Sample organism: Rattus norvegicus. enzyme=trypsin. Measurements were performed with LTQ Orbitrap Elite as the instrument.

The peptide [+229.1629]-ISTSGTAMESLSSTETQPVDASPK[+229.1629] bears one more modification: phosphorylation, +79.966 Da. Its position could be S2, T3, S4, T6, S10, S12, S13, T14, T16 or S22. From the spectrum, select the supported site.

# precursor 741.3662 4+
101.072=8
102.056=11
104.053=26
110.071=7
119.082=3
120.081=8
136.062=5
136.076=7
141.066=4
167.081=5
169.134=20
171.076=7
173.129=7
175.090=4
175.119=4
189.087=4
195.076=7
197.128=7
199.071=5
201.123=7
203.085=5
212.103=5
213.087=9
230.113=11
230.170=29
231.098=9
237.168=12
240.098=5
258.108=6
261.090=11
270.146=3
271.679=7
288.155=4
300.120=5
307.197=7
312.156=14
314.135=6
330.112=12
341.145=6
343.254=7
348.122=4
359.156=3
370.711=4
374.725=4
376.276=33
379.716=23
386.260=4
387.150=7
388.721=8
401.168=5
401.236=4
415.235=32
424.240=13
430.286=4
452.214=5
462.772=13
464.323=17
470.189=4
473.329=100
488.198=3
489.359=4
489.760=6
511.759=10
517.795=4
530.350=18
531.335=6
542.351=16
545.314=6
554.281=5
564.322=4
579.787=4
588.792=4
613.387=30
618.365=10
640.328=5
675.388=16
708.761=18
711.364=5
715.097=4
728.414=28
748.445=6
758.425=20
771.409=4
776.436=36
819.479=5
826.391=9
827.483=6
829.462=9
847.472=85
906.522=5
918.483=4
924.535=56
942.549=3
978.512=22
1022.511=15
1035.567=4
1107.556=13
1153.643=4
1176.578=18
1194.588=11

Checked against y7++ at 511.759, y5 at 826.391 and y7 at 1022.511: S22 fits, no fit for T16. A fit to y7++ at 511.759, y5 at 826.391 and y7 at 1022.511 is obtained with S22 and not with T14. y7++ at 511.759, y5 at 826.391 and y7 at 1022.511 will fit S22 but will not fit S13. It sits on S22: [+229.1629]-ISTSGTAMESLSSTETQPVDAS[+79.9663]PK[+229.1629].

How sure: very strong
Assignments: y2 at 473.329, b7 at 847.472, y7-H3PO4 at 924.535, b6 at 776.436, y1 at 376.276, y4-H3PO4 at 613.387, intact tag at 230.170, y5-H3PO4 at 728.414, M immonium at 104.053, b8 at 978.512, int(PV-CO) at 169.134, b6-H2O at 758.425, b10-H2O at 1176.578, y3-H3PO4 at 542.351, b5 at 675.388, y7 at 1022.511, y3-NH3++ at 312.156, y7-H3PO4++ at 462.772, b9 at 1107.556, y2++ at 237.168, int(MES-H2O) at 330.112, E immonium at 102.056, b10 at 1194.588, int(TQ) at 230.113, int(ME) at 261.090, b4 at 618.365, y7++ at 511.759, int(TE-H2O) at 213.087, int(TE) at 231.098, y5 at 826.391, b7-H2O at 829.462, Q immonium at 101.072, int(SL-CO) at 173.129, int(PV) at 197.128, b1 at 343.254, y3-H3PO4++ at 271.679, int(ST-H2O) at 171.076, y4-H3PO4++ at 307.197, int(SL) at 201.123, b3 at 531.335, y6-H3PO4 at 827.483, int(ETQ-H2O) at 341.145, a6 at 748.445, y3 at 640.328, a7 at 819.479, int(AM) at 203.085, int(TQ-H2O) at 212.103, y4 at 711.364, int(AM-CO) at 175.090, int(MES) at 348.122, int(SLS) at 288.155, y9-H3PO4 at 1153.643, int(ST) at 189.087, b2 at 430.286, int(ETQ) at 359.156, int(SLS-H2O) at 270.146